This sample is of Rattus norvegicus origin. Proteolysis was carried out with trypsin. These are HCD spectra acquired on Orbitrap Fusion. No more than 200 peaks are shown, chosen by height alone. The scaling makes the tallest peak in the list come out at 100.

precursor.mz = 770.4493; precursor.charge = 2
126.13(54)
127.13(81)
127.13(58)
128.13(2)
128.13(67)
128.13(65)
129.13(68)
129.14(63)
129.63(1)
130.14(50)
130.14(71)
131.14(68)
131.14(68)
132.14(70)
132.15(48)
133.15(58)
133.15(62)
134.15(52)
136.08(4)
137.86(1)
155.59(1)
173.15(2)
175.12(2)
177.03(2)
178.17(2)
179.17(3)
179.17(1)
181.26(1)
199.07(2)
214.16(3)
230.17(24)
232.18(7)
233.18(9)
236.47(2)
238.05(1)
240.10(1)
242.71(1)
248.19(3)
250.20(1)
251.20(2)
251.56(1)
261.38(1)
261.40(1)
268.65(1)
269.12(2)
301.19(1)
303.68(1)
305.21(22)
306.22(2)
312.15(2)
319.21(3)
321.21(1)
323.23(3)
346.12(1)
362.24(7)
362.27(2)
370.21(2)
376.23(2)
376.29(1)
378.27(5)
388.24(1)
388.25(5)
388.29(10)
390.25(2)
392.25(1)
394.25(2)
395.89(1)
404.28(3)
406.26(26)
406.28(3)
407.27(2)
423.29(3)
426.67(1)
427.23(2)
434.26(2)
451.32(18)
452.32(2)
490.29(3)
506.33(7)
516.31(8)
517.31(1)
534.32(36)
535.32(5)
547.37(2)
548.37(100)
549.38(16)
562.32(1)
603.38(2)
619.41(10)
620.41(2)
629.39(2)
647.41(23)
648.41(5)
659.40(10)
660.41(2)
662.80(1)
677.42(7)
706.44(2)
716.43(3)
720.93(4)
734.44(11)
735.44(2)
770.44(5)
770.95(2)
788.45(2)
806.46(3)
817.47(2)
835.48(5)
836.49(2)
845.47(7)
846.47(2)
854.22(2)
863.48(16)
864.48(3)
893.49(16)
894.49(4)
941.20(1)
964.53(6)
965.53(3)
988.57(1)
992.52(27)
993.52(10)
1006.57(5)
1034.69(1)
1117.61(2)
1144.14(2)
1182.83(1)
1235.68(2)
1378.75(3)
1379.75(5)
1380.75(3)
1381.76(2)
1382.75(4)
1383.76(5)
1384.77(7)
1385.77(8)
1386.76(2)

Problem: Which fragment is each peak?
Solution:
| m/z | ion |
|---|---|
| 126.13 | reporter ion |
| 127.13 | reporter ion |
| 127.13 | reporter ion |
| 128.13 | reporter ion |
| 128.13 | reporter ion |
| 128.13 | reporter ion |
| 129.13 | reporter ion |
| 129.14 | reporter ion |
| 130.14 | reporter ion |
| 130.14 | reporter ion |
| 131.14 | reporter ion |
| 131.14 | reporter ion |
| 132.14 | reporter ion |
| 132.15 | reporter ion |
| 133.15 | reporter ion |
| 133.15 | reporter ion |
| 134.15 | reporter ion |
| 305.21 | whole tag |
| 306.22 | whole tag 13C |
| 346.12 | SEE internal |
| 378.27 | a(1) |
| 406.26 | b(1) |
| 407.27 | b(1) 13C |
| 451.32 | y(1) |
| 452.32 | y(1) 13C |
| 506.33 | a(2) |
| 516.31 | b(2)-18 |
| 517.31 | b(2)-18 13C |
| 534.32 | b(2) |
| 535.32 | b(2) 13C |
| 548.37 | y(2) |
| 549.38 | y(2) 13C |
| 619.41 | a(3) |
| 620.41 | a(3) 13C |
| 629.39 | b(3)-18 |
| 647.41 | b(3) |
| 648.41 | b(3) 13C |
| 659.40 | y(3)-18 |
| 660.41 | y(3)-18 13C |
| 677.42 | y(3) |
| 706.44 | a(4) |
| 716.43 | b(4)-18 |
| 734.44 | b(4) |
| 735.44 | b(4) 13C |
| 770.44 | prec(2+) |
| 770.95 | prec(2+) 13C |
| 788.45 | y(4)-18 |
| 806.46 | y(4) |
| 835.48 | a(5) |
| 836.49 | a(5) 13C |
| 845.47 | b(5)-18 |
| 846.47 | b(5)-18 13C |
| 863.48 | b(5) |
| 864.48 | b(5) 13C |
| 893.49 | y(5) |
| 894.49 | y(5) 13C |
| 964.53 | a(6) |
| 965.53 | a(6) 13C |
| 988.57 | y(6)-18 |
| 992.52 | b(6) |
| 993.52 | b(6) 13C |
| 1006.57 | y(6) |
| 1117.61 | y(7)-17 |

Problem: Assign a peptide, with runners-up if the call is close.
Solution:
* [+304.2071]-TQISEEPK[+304.2071] | 0.99

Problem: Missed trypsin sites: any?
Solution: None present.